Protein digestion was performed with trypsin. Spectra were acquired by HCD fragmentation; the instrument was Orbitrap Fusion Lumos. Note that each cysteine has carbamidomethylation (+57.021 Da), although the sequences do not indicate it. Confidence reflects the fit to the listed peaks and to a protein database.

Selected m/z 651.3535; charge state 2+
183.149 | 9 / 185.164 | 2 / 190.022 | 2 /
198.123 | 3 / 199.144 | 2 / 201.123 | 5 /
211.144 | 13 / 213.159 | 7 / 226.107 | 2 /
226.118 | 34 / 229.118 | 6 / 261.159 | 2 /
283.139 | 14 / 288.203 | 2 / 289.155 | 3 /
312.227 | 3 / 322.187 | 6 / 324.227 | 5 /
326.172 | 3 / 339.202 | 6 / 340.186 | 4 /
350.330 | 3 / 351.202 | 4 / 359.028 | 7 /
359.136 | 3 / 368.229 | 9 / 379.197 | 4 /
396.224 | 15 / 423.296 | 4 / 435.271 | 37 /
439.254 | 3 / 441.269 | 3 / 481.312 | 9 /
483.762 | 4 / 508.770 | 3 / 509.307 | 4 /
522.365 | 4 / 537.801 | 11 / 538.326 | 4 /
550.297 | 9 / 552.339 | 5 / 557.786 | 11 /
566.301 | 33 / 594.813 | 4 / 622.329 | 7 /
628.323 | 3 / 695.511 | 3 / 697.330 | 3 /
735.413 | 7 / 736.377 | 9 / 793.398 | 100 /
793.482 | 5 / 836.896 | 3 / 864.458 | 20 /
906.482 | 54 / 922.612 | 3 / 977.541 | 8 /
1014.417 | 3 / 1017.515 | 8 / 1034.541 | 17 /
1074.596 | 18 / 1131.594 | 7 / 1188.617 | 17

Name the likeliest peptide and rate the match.
IGPQIGWDLRF - secure

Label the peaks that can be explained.
m/z 198.123: int(PQ-CO)
m/z 201.123: int(DL-CO)
m/z 226.118: int(PQ)
m/z 229.118: int(DL)
m/z 283.139: int(GPQ)
m/z 322.187: y2
m/z 339.202: int(PQI)
m/z 359.136: int(GWD)
m/z 368.229: a4
m/z 379.197: b4-NH3
m/z 396.224: b4
m/z 435.271: y3
m/z 481.312: a5
m/z 508.770: y8-H2O++
m/z 509.307: b5
m/z 550.297: y4
m/z 557.786: y9-NH3++
m/z 566.301: y9++
m/z 594.813: y10++
m/z 697.330: int(PQIGWD)
m/z 736.377: y5
m/z 793.398: y6
m/z 906.482: y7
m/z 1017.515: y8-NH3
m/z 1034.541: y8
m/z 1131.594: y9
m/z 1188.617: y10

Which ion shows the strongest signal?
The peak at m/z 793.398 is the ion y6, which here means the last 6 residues (GWDLRF), charge 1+.

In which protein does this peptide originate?
Tryptophan synthase (CTHT_0000630, G0RYU7, Chaetomium thermophilum), residues 694 to 704.

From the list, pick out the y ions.
y2, y3, y4, y5, y6, y7, y8, y9 and y10.